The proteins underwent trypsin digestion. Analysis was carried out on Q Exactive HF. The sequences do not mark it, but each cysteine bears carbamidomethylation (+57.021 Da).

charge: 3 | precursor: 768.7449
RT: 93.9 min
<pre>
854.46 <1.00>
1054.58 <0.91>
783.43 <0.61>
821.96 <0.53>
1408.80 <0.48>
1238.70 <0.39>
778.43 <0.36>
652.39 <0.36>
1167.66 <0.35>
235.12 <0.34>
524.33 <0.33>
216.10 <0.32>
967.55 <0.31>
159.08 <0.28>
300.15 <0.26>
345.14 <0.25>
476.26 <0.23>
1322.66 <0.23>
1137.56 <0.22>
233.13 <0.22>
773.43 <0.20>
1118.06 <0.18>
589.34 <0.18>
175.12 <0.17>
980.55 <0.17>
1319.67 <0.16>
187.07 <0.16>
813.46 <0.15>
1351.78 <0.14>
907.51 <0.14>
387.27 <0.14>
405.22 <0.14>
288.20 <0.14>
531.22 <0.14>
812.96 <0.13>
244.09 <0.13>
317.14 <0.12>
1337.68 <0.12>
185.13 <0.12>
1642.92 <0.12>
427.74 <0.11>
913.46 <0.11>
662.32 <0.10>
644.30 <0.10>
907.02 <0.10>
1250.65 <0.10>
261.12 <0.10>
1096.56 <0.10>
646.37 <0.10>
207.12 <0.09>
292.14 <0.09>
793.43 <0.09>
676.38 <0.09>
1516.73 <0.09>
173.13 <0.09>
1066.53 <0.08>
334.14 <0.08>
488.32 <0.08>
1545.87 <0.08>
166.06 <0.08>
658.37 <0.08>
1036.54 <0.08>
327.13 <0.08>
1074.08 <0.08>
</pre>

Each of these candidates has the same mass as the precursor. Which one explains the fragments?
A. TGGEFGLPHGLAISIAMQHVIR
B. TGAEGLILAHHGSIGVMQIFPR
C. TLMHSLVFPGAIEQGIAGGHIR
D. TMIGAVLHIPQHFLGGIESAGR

A fits best.

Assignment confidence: 99%
Peak assignments:
175.12 y1
288.20 y2
387.27 y3
524.33 y4
652.39 y5
783.43 y6
854.46 y7
427.74 y7(2+)
967.55 y8
1054.58 y9
1167.66 y10
1238.70 y11
1351.78 y12
1408.80 y13
1545.87 y14
773.43 y14(2+)
1642.92 y15
821.96 y15(2+)
907.02 y17(2+)
980.55 y18(2+)
159.08 b2
216.10 b3
345.14 b4
662.32 b7
1066.53 b11
1137.56 b12
1250.65 b13
1337.68 b14
812.96 y15-H2O(2+)
327.13 b4-H2O
531.22 b6-H2O
644.30 b7-H2O
1319.67 b14-H2O
317.14 a4
185.13 internal LA
187.07 internal GE
207.12 internal PH-CO
235.12 internal PH
244.09 internal GGE
292.14 internal PHG
334.14 internal GEF
405.22 internal GLPH
476.26 internal PHGLA
589.34 internal PHGLAI
813.46 y15-H2O(2+)+i
907.51 y17(2+)+i